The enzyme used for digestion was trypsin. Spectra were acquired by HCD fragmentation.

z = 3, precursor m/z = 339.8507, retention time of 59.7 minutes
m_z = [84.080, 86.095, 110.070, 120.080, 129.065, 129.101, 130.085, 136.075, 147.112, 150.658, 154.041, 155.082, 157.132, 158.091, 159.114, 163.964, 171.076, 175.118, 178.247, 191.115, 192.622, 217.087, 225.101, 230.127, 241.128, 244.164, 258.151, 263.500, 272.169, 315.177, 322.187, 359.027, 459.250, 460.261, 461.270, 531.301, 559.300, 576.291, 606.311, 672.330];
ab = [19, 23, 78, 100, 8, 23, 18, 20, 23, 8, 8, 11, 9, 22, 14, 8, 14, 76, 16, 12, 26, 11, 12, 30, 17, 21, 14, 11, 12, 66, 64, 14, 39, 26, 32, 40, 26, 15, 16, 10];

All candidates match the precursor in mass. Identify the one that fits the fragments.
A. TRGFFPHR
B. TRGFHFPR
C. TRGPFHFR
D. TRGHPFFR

The peptide is TRGPFHFR (C).

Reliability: confident, 99%
Identified fragments:
* 120.080 = imm. F
* 110.070 = imm. H
* 175.118 = y1
* 315.177 = b3
* 322.187 = y2
* 531.301 = a5
* 459.250 = y3
* 230.127 = y3^2
* 559.300 = b5
* 158.091 = b3^2
* 241.128 = b2-NH3
* 606.311 = y4
* 258.151 = b2
* 155.082 = int GP